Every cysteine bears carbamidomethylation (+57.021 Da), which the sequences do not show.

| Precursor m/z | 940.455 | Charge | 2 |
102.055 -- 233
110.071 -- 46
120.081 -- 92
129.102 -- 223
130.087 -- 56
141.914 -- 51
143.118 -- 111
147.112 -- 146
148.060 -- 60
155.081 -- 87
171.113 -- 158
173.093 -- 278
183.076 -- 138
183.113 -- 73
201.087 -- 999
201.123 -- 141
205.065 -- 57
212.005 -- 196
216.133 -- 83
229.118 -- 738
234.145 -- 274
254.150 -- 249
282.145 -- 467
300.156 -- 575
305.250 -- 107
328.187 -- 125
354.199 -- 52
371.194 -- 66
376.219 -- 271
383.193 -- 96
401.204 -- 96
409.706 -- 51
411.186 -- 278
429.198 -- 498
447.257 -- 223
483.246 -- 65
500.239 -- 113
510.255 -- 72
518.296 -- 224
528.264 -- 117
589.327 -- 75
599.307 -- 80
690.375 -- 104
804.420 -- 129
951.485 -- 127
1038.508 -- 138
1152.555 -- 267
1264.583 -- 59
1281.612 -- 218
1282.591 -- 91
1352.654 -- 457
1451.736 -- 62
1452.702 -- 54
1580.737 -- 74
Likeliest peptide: Q[+0.9840]AVEVAENSFNTAAAAASK
Probability: 99%
Modified residues: deamidation on Q1
Elemental formula: C79H126N22O31
Theoretical neutral mass: 1878.8959 Da
Intensity explained: 85%
Cleavages seen: 16 of 18
Species: Cupriavidus necator
Stretches of unproven order: Q1-A2
Ion assignments:
102.055 -- 233 <a_1>
110.071 -- 46 <n/a>
120.081 -- 92 <immonium F>
129.102 -- 223 <y_1-H2O>
130.087 -- 56 <y_1-NH3>
141.914 -- 51 <n/a>
143.118 -- 111 <int AV-CO>
147.112 -- 146 <y_1>
148.060 -- 60 <n/a>
155.081 -- 87 <n/a>
171.113 -- 158 <int AV>
173.093 -- 278 <a_2>
183.076 -- 138 <b_2-H2O>
183.113 -- 73 <n/a>
201.087 -- 999 <b_2>
201.123 -- 141 <int VE-CO>
205.065 -- 57 <n/a>
212.005 -- 196 <n/a>
216.133 -- 83 <y_2-H2O>
229.118 -- 738 <int VE>
234.145 -- 274 <y_2>
254.150 -- 249 <n/a>
282.145 -- 467 <b_3-H2O>
300.156 -- 575 <b_3>
305.250 -- 107 <n/a>
328.187 -- 125 <int VEV>
354.199 -- 52 <n/a>
371.194 -- 66 <n/a>
376.219 -- 271 <y_4>
383.193 -- 96 <n/a>
401.204 -- 96 <a_4>
409.706 -- 51 <n/a>
411.186 -- 278 <b_4-H2O>
429.198 -- 498 <b_4>
447.257 -- 223 <y_5>
483.246 -- 65 <n/a>
500.239 -- 113 <n/a>
510.255 -- 72 <b_5-H2O>
518.296 -- 224 <y_6>
528.264 -- 117 <b_5>
589.327 -- 75 <y_7>
599.307 -- 80 <b_6>
690.375 -- 104 <y_8>
804.420 -- 129 <y_9>
951.485 -- 127 <y_10>
1038.508 -- 138 <y_11>
1152.555 -- 267 <y_12>
1264.583 -- 59 <y_13-NH3>
1281.612 -- 218 <y_13>
1282.591 -- 91 <n/a>
1352.654 -- 457 <y_14>
1451.736 -- 62 <y_15>
1452.702 -- 54 <n/a>
1580.737 -- 74 <y_16>

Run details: Organism(s): Cupriavidus necator H16. Sample details: strain: Re2058/pCB113 (derived from H16); material: promoter pull-down eluate from crude protein extract; medium: mineral salts medium with canola oil and urea; treatment: promoter DNA pull-down. Enzyme used for proteolysis: trypsin. The instrument in this experiment was Q Exactive HF. Fragment m/z values are singly charged equivalents where a charge could be assigned, and as recorded otherwise.